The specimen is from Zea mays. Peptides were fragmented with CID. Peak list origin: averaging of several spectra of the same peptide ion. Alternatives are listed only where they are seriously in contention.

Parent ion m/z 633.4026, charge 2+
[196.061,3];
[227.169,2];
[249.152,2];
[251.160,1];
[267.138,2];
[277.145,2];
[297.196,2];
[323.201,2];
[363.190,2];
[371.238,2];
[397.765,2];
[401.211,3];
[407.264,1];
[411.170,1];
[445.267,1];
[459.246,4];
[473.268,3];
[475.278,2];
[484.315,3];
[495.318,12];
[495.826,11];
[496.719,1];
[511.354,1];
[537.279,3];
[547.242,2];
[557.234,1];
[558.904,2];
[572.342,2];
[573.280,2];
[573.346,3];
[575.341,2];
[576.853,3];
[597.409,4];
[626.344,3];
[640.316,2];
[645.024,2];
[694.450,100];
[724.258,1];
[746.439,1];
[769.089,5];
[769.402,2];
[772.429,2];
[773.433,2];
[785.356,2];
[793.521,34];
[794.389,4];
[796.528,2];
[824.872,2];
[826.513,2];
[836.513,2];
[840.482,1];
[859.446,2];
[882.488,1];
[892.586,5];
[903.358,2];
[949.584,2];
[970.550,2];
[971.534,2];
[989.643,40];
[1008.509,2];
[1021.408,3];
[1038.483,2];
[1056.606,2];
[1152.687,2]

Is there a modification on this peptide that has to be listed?
No.

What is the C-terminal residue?
R = arginine.

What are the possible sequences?
LYPVVPLLVPR 99%

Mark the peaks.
{"int LL": 227.17, "a2": 249.15, "b2": 277.15, "y3": 371.24, "b4": 473.27, "y4": 484.32, "y9^2": 495.32, "y9^2 isotope": 495.83, "b5": 572.34, "y10^2": 576.85, "y5": 597.41, "y6": 694.45, "y7": 793.52, "y8": 892.59, "y9": 989.64, "y10": 1152.69}

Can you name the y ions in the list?
y3, y4, y5, y6, y7, y8, y9 and y10.